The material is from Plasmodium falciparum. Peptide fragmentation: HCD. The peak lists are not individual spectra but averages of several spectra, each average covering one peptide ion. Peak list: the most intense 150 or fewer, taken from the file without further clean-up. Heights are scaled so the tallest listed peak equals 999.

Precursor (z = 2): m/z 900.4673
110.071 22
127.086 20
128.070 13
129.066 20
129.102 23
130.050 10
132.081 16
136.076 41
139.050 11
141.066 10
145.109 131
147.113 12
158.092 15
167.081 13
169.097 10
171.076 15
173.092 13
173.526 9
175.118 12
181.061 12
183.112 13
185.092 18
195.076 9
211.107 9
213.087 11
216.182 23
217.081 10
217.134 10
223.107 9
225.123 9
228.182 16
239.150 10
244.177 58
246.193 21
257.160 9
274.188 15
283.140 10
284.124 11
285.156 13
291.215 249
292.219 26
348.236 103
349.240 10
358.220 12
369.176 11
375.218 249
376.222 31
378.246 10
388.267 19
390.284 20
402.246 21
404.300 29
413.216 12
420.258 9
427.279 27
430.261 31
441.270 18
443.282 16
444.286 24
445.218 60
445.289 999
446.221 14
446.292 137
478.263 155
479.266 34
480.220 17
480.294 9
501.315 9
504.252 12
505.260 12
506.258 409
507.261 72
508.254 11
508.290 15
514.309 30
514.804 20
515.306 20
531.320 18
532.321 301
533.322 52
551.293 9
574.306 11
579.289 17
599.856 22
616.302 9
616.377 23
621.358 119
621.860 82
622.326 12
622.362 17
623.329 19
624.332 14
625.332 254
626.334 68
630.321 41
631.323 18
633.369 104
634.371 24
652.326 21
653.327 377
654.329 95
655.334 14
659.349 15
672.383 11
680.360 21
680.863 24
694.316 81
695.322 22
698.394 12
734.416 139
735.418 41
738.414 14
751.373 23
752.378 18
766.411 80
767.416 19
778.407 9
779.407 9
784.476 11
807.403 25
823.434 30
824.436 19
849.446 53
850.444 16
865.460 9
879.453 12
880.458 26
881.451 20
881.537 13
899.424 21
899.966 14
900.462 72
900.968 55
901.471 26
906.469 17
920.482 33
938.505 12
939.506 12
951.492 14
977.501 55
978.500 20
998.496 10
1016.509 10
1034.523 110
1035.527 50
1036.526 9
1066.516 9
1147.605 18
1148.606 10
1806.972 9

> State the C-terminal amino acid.
It is lysine (K).

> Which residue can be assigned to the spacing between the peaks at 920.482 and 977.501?
The gap equals 57.019 and corresponds to glycine (G), which has a residue mass of 57.021.

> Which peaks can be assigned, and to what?
y1 at 291.215, y2 at 348.236, y3 at 445.289, y4 at 532.321, y5 at 633.369, y6 at 734.416, y7 at 849.446, y8 at 920.482, y9 at 977.501, y10 at 1034.523, y11 at 1147.605, y11(2+) at 574.306, b1 at 244.177, b2 at 375.218, b3 at 506.258, b4 at 653.327, b5 at 766.411, b6 at 823.434, b7 at 880.458, b8 at 951.492, b9 at 1066.516, y1-17 at 274.188, y3-18 at 427.279, y4-18 at 514.309, y10-18 at 1016.509, a1 at 216.182, a3 at 478.263, a4 at 625.332, a5 at 738.414, precursor(2+) at 900.462, int(GA) at 129.066, int(SP-18) at 167.081, int(SP) at 185.092, int(DT) at 217.081, cleaved tag at 145.109, y1+i at 292.219, y2+i at 349.240, b2+i at 376.222, y3+i at 446.292, a3+i at 479.266, b3+i at 507.261, y4-18+i at 515.306, y4+i at 533.322, a4+i at 626.334, y5+i at 634.371, b4+i at 654.329, b4+2i at 655.334, y6+i at 735.418, b5+i at 767.416, b6+i at 824.436, y7+i at 850.444, b7+i at 881.451, precursor(2+)+i at 900.968, precursor(2+)+2i at 901.471, y9+i at 978.500, y10+i at 1035.527, y10+2i at 1036.526, y11+i at 1148.606

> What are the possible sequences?
[+144.1021]-VMMFIGGADTTSPGK[+144.1021] - 99%

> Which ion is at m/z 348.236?
The ion at m/z 348.236 is y2, corresponding to the last 2 residues (GK), charge 1+.

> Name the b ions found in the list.
b1, b2, b3, b4, b5, b6, b7, b8 and b9.